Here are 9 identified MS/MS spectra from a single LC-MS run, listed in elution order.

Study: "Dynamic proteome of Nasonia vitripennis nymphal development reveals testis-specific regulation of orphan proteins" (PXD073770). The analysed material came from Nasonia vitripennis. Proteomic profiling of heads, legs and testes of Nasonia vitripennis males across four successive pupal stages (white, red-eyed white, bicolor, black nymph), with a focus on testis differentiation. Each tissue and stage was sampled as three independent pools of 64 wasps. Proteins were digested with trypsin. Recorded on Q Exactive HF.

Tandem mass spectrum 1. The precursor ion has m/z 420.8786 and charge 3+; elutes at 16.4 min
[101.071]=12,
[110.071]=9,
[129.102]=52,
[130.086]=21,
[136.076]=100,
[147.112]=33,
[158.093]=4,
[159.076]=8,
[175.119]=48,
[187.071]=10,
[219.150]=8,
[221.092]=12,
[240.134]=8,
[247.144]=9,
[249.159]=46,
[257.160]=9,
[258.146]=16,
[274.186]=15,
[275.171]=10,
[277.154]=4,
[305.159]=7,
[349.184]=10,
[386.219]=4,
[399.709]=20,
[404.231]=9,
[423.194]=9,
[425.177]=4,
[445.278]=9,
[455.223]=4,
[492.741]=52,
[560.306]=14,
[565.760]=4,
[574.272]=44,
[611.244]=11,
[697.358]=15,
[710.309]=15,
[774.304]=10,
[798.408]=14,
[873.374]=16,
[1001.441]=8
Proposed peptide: IYGETHDAVQK
Certainty: 99%
Calculated monoisotopic mass: 1259.6146 Da
Peak identities:
[101.071]=12 [immonium Q],
[110.071]=9 [immonium H],
[129.102]=52 [y1-H2O],
[130.086]=21 [y1-NH3],
[136.076]=100 [immonium Y],
[147.112]=33 [y1],
[158.093]=4 [unknown],
[159.076]=8 [int. GE-CO],
[175.119]=48 [unknown],
[187.071]=10 [int. GE],
[219.150]=8 [unknown],
[221.092]=12 [int. YG],
[240.134]=8 [unknown],
[247.144]=9 [unknown],
[249.159]=46 [a2],
[257.160]=9 [y2-H2O],
[258.146]=16 [y2-NH3],
[274.186]=15 [unknown],
[275.171]=10 [y2],
[277.154]=4 [b2],
[305.159]=7 [unknown],
[349.184]=10 [y6++],
[386.219]=4 [unknown],
[399.709]=20 [y7++],
[404.231]=9 [unknown],
[423.194]=9 [unknown],
[425.177]=4 [int. GETH],
[445.278]=9 [y4],
[455.223]=4 [y8-H2O++],
[492.741]=52 [y9++],
[560.306]=14 [y5],
[565.760]=4 [y10-NH3++],
[574.272]=44 [y10++],
[611.244]=11 [unknown],
[697.358]=15 [y6],
[710.309]=15 [unknown],
[774.304]=10 [unknown],
[798.408]=14 [y7],
[873.374]=16 [unknown],
[1001.441]=8 [unknown]

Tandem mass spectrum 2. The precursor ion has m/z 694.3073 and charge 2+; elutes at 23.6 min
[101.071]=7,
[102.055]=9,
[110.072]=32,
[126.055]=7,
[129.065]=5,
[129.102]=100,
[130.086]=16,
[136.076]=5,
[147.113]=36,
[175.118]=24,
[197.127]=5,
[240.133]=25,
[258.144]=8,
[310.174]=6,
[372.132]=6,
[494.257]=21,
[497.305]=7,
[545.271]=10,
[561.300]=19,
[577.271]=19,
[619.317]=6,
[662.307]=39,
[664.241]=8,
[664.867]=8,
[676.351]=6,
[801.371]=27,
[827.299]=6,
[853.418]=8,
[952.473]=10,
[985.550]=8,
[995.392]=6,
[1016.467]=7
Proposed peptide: M[Oxidation]SHYEYPAM[Oxidation]VK
Certainty: 99%
Calculated monoisotopic mass: 1386.5948 Da
Peak identities:
[101.071]=7 [unknown],
[102.055]=9 [immonium E],
[110.072]=32 [immonium H],
[126.055]=7 [unknown],
[129.065]=5 [unknown],
[129.102]=100 [y1-H2O],
[130.086]=16 [y1-NH3],
[136.076]=5 [immonium Y],
[147.113]=36 [y1],
[175.118]=24 [unknown],
[197.127]=5 [unknown],
[240.133]=25 [unknown],
[258.144]=8 [unknown],
[310.174]=6 [unknown],
[372.132]=6 [b3],
[494.257]=21 [unknown],
[497.305]=7 [y5-CH4SO],
[545.271]=10 [y9-CH4SO++],
[561.300]=19 [y5],
[577.271]=19 [y9++],
[619.317]=6 [unknown],
[662.307]=39 [p-CH4SO++],
[664.241]=8 [b5],
[664.867]=8 [unknown],
[676.351]=6 [unknown],
[801.371]=27 [unknown],
[827.299]=6 [b6],
[853.418]=8 [y7],
[952.473]=10 [y8-CH4SO],
[985.550]=8 [unknown],
[995.392]=6 [b8],
[1016.467]=7 [y8]

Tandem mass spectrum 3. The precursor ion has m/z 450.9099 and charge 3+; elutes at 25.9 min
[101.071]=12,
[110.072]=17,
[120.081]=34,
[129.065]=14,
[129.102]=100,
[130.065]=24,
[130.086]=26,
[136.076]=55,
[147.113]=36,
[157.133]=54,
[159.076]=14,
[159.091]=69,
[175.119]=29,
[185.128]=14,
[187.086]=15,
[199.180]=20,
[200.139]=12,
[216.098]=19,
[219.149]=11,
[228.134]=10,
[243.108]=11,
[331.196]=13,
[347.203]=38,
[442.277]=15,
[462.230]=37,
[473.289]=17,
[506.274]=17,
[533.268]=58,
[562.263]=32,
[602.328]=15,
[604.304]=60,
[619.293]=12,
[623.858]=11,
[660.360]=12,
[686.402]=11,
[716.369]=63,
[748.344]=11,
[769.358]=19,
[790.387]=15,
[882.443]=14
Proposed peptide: AGNILLNNEGHAK
Certainty: 90%
Calculated monoisotopic mass: 1349.7052 Da
Peak identities:
[101.071]=12 [a2],
[110.072]=17 [immonium H],
[120.081]=34 [unknown],
[129.065]=14 [b2],
[129.102]=100 [y1-H2O],
[130.065]=24 [unknown],
[130.086]=26 [y1-NH3],
[136.076]=55 [unknown],
[147.113]=36 [y1],
[157.133]=54 [unknown],
[159.076]=14 [unknown],
[159.091]=69 [unknown],
[175.119]=29 [unknown],
[185.128]=14 [unknown],
[187.086]=15 [unknown],
[199.180]=20 [unknown],
[200.139]=12 [y2-H2O],
[216.098]=19 [unknown],
[219.149]=11 [unknown],
[228.134]=10 [unknown],
[243.108]=11 [b3],
[331.196]=13 [unknown],
[347.203]=38 [unknown],
[442.277]=15 [unknown],
[462.230]=37 [unknown],
[473.289]=17 [unknown],
[506.274]=17 [unknown],
[533.268]=58 [unknown],
[562.263]=32 [unknown],
[602.328]=15 [unknown],
[604.304]=60 [unknown],
[619.293]=12 [unknown],
[623.858]=11 [unknown],
[660.360]=12 [unknown],
[686.402]=11 [unknown],
[716.369]=63 [unknown],
[748.344]=11 [unknown],
[769.358]=19 [y7],
[790.387]=15 [unknown],
[882.443]=14 [y8]
Likely co-fragmented peptide: KSSC[Carbamidomethyl]VWAADATR (3+, m/z 451.22): 175.119 (y1), 347.203 (y3), 462.230 (y4), 533.268 (y5), 562.263 (b5), 604.304 (y6), 748.344 (b6), 790.387 (y7)

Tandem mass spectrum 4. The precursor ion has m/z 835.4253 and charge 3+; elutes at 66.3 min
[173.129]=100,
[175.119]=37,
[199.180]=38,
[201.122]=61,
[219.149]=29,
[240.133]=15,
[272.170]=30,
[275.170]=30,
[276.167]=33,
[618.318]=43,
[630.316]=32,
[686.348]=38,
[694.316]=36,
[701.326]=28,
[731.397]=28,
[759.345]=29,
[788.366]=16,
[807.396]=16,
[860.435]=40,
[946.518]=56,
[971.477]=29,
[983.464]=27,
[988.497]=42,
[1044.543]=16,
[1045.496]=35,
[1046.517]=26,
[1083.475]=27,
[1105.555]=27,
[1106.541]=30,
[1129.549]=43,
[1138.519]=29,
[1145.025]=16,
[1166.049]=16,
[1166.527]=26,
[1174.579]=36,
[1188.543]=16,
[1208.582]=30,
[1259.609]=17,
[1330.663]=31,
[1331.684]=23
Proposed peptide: IAVHPLSNNPTDAWQELSQQQK
Certainty: 90%
Calculated monoisotopic mass: 2503.2455 Da
Peak identities:
[173.129]=100 [unknown],
[175.119]=37 [unknown],
[199.180]=38 [unknown],
[201.122]=61 [unknown],
[219.149]=29 [unknown],
[240.133]=15 [unknown],
[272.170]=30 [unknown],
[275.170]=30 [y2],
[276.167]=33 [unknown],
[618.318]=43 [y5],
[630.316]=32 [b12++],
[686.348]=38 [unknown],
[694.316]=36 [unknown],
[701.326]=28 [unknown],
[731.397]=28 [y6],
[759.345]=29 [unknown],
[788.366]=16 [unknown],
[807.396]=16 [unknown],
[860.435]=40 [y7],
[946.518]=56 [b9],
[971.477]=29 [y8-NH3],
[983.464]=27 [unknown],
[988.497]=42 [y8],
[1044.543]=16 [unknown],
[1045.496]=35 [unknown],
[1046.517]=26 [unknown],
[1083.475]=27 [unknown],
[1105.555]=27 [unknown],
[1106.541]=30 [b20-H2O++],
[1129.549]=43 [unknown],
[1138.519]=29 [unknown],
[1145.025]=16 [unknown],
[1166.049]=16 [unknown],
[1166.527]=26 [unknown],
[1174.579]=36 [y9],
[1188.543]=16 [unknown],
[1208.582]=30 [unknown],
[1259.609]=17 [b12],
[1330.663]=31 [b13],
[1331.684]=23 [unknown]

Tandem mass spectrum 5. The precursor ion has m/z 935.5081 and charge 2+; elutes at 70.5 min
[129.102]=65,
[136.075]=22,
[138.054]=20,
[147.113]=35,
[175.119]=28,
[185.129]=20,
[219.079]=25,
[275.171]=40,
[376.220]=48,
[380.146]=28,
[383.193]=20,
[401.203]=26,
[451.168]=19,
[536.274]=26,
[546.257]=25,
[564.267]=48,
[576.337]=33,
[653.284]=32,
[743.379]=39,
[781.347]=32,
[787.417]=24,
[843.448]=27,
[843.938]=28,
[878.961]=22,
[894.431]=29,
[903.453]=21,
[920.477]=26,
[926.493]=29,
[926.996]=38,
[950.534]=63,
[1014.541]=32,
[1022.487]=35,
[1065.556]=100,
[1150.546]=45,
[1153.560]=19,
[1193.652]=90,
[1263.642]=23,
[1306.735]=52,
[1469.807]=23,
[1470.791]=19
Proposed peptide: IASEYLKDGGFLSLTGAK
Certainty: 90%
Calculated monoisotopic mass: 1868.9884 Da
Peak identities:
[129.102]=65 [y1-H2O],
[136.075]=22 [immonium Y],
[138.054]=20 [unknown],
[147.113]=35 [y1],
[175.119]=28 [unknown],
[185.129]=20 [b2],
[219.079]=25 [unknown],
[275.171]=40 [y3],
[376.220]=48 [y4],
[380.146]=28 [int. SEY],
[383.193]=20 [b4-H2O],
[401.203]=26 [b4],
[451.168]=19 [unknown],
[536.274]=26 [a5],
[546.257]=25 [b5-H2O],
[564.267]=48 [b5],
[576.337]=33 [y6],
[653.284]=32 [unknown],
[743.379]=39 [unknown],
[781.347]=32 [unknown],
[787.417]=24 [unknown],
[843.448]=27 [y16++],
[843.938]=28 [unknown],
[878.961]=22 [y17++],
[894.431]=29 [unknown],
[903.453]=21 [b8-NH3],
[920.477]=26 [b8],
[926.493]=29 [p-H2O++],
[926.996]=38 [p-NH3++],
[950.534]=63 [y10],
[1014.541]=32 [unknown],
[1022.487]=35 [unknown],
[1065.556]=100 [y11],
[1150.546]=45 [unknown],
[1153.560]=19 [unknown],
[1193.652]=90 [y12],
[1263.642]=23 [unknown],
[1306.735]=52 [y13],
[1469.807]=23 [y14],
[1470.791]=19 [unknown]

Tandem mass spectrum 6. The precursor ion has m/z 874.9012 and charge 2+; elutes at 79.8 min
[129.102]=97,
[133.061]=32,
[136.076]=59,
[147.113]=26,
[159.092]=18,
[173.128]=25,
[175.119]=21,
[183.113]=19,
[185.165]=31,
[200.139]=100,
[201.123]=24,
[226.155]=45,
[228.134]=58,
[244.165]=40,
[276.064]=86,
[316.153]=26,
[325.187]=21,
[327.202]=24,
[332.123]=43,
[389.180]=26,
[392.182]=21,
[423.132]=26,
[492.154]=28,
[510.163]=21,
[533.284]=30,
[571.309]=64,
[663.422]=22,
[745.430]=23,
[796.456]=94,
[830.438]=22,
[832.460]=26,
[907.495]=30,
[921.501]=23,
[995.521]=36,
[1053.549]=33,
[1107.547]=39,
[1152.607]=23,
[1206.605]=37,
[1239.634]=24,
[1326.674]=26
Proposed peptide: DC[Carbamidomethyl]FSWEQPKPLNLD
Certainty: 90%
Calculated monoisotopic mass: 1747.7876 Da
Peak identities:
[129.102]=97 [unknown],
[133.061]=32 [unknown],
[136.076]=59 [unknown],
[147.113]=26 [unknown],
[159.092]=18 [immonium W],
[173.128]=25 [unknown],
[175.119]=21 [unknown],
[183.113]=19 [unknown],
[185.165]=31 [unknown],
[200.139]=100 [unknown],
[201.123]=24 [unknown],
[226.155]=45 [unknown],
[228.134]=58 [unknown],
[244.165]=40 [unknown],
[276.064]=86 [b2],
[316.153]=26 [unknown],
[325.187]=21 [int. PLN],
[327.202]=24 [unknown],
[332.123]=43 [unknown],
[389.180]=26 [unknown],
[392.182]=21 [unknown],
[423.132]=26 [b3],
[492.154]=28 [b4-H2O],
[510.163]=21 [b4],
[533.284]=30 [unknown],
[571.309]=64 [y5],
[663.422]=22 [int. PKPLNL],
[745.430]=23 [unknown],
[796.456]=94 [y7],
[830.438]=22 [unknown],
[832.460]=26 [unknown],
[907.495]=30 [y8-NH3],
[921.501]=23 [unknown],
[995.521]=36 [unknown],
[1053.549]=33 [y9],
[1107.547]=39 [unknown],
[1152.607]=23 [unknown],
[1206.605]=37 [unknown],
[1239.634]=24 [y10],
[1326.674]=26 [y11]

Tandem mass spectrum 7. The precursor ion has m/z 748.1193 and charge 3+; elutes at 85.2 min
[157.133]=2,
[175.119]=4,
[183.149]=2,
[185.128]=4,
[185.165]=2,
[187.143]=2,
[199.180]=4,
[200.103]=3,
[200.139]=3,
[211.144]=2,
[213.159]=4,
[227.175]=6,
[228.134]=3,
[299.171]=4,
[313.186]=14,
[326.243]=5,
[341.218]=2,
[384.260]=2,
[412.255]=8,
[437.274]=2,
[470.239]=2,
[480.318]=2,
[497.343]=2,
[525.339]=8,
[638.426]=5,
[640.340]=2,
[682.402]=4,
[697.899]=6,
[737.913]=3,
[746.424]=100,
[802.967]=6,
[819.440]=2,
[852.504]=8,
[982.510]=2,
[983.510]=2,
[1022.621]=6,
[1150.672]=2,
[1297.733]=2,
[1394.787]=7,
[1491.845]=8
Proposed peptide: IAQVLILPPFQGIGLGSHLLR
Certainty: 99%
Calculated monoisotopic mass: 2241.3361 Da
Peak identities:
[157.133]=2 [a2],
[175.119]=4 [y1],
[183.149]=2 [int. LP-CO],
[185.128]=4 [b2],
[185.165]=2 [int. VL-CO],
[187.143]=2 [unknown],
[199.180]=4 [int. LI-CO],
[200.103]=3 [int. AQ],
[200.139]=3 [int. QV-CO],
[211.144]=2 [int. LP],
[213.159]=4 [int. VL],
[227.175]=6 [int. LI],
[228.134]=3 [int. QV],
[299.171]=4 [int. AQV],
[313.186]=14 [b3],
[326.243]=5 [int. VLI],
[341.218]=2 [int. QVL],
[384.260]=2 [y3-NH3],
[412.255]=8 [b4],
[437.274]=2 [unknown],
[470.239]=2 [int. PPFQ],
[480.318]=2 [unknown],
[497.343]=2 [a5],
[525.339]=8 [b5],
[638.426]=5 [b6],
[640.340]=2 [unknown],
[682.402]=4 [y6],
[697.899]=6 [y13++],
[737.913]=3 [y14-NH3++],
[746.424]=100 [y14++],
[802.967]=6 [y15++],
[819.440]=2 [unknown],
[852.504]=8 [y8],
[982.510]=2 [unknown],
[983.510]=2 [unknown],
[1022.621]=6 [unknown],
[1150.672]=2 [y11],
[1297.733]=2 [y12],
[1394.787]=7 [y13],
[1491.845]=8 [y14]

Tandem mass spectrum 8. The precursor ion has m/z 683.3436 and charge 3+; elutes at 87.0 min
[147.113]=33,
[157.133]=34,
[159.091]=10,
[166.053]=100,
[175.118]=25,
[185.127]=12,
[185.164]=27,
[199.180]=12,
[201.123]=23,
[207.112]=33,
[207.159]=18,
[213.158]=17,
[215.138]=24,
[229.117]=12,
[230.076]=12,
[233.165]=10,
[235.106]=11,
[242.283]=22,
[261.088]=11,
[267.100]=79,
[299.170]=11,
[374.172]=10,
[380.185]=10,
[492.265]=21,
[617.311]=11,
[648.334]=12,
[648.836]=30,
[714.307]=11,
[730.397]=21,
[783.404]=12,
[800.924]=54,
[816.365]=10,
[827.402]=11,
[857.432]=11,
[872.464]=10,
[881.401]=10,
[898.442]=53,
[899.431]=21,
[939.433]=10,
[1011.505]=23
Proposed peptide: ALKNNQNDIVNAIMELTM[Oxidation]
Certainty: 90%
Calculated monoisotopic mass: 2047.0078 Da
Peak identities:
[147.113]=33 [unknown],
[157.133]=34 [a2],
[159.091]=10 [unknown],
[166.053]=100 [y1],
[175.118]=25 [unknown],
[185.127]=12 [b2],
[185.164]=27 [unknown],
[199.180]=12 [unknown],
[201.123]=23 [unknown],
[207.112]=33 [unknown],
[207.159]=18 [unknown],
[213.158]=17 [unknown],
[215.138]=24 [unknown],
[229.117]=12 [unknown],
[230.076]=12 [unknown],
[233.165]=10 [unknown],
[235.106]=11 [unknown],
[242.283]=22 [unknown],
[261.088]=11 [unknown],
[267.100]=79 [y2],
[299.170]=11 [int. NAI],
[374.172]=10 [int. IME],
[380.185]=10 [y3],
[492.265]=21 [unknown],
[617.311]=11 [unknown],
[648.334]=12 [b12++],
[648.836]=30 [unknown],
[714.307]=11 [unknown],
[730.397]=21 [unknown],
[783.404]=12 [b7],
[800.924]=54 [unknown],
[816.365]=10 [unknown],
[827.402]=11 [unknown],
[857.432]=11 [unknown],
[872.464]=10 [unknown],
[881.401]=10 [b8-NH3],
[898.442]=53 [b8],
[899.431]=21 [unknown],
[939.433]=10 [unknown],
[1011.505]=23 [b9]

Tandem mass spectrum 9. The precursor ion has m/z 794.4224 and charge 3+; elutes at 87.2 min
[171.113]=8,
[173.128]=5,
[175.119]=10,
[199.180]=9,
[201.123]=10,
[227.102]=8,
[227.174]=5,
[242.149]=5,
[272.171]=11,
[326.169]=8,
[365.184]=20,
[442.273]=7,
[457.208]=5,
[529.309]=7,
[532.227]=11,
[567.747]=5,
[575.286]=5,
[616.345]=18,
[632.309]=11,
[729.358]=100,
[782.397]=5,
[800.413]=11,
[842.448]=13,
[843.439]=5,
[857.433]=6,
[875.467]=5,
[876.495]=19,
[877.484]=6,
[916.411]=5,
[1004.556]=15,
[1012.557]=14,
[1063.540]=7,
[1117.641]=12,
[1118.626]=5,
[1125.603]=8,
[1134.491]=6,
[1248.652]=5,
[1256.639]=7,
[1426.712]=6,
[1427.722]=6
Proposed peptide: DDKTGLGLPEVMLGLLPGGGGTQR
Certainty: 90%
Calculated monoisotopic mass: 2380.2420 Da
Peak identities:
[171.113]=8 [unknown],
[173.128]=5 [unknown],
[175.119]=10 [y1],
[199.180]=9 [int. LL-CO],
[201.123]=10 [unknown],
[227.102]=8 [int. PE],
[227.174]=5 [int. LL],
[242.149]=5 [unknown],
[272.171]=11 [unknown],
[326.169]=8 [int. PEV],
[365.184]=20 [y8++],
[442.273]=7 [unknown],
[457.208]=5 [int. PEVM],
[529.309]=7 [unknown],
[532.227]=11 [unknown],
[567.747]=5 [unknown],
[575.286]=5 [y6],
[616.345]=18 [unknown],
[632.309]=11 [y7],
[729.358]=100 [y8],
[782.397]=5 [b8-H2O],
[800.413]=11 [b8],
[842.448]=13 [y9],
[843.439]=5 [unknown],
[857.433]=6 [unknown],
[875.467]=5 [b17++],
[876.495]=19 [y18++],
[877.484]=6 [unknown],
[916.411]=5 [unknown],
[1004.556]=15 [unknown],
[1012.557]=14 [y11],
[1063.540]=7 [unknown],
[1117.641]=12 [unknown],
[1118.626]=5 [unknown],
[1125.603]=8 [unknown],
[1134.491]=6 [unknown],
[1248.652]=5 [unknown],
[1256.639]=7 [b12],
[1426.712]=6 [b14],
[1427.722]=6 [b14 isotope]
Likely co-fragmented peptide: VAMQDATAQM[Oxidation]AMLQFISSGLPR (3+, m/z 794.72): 171.113 (b2), 272.171 (y2), 442.273 (y4), 529.309 (y5), 916.411 (b9), 1004.556 (y9), 1134.491 (b11)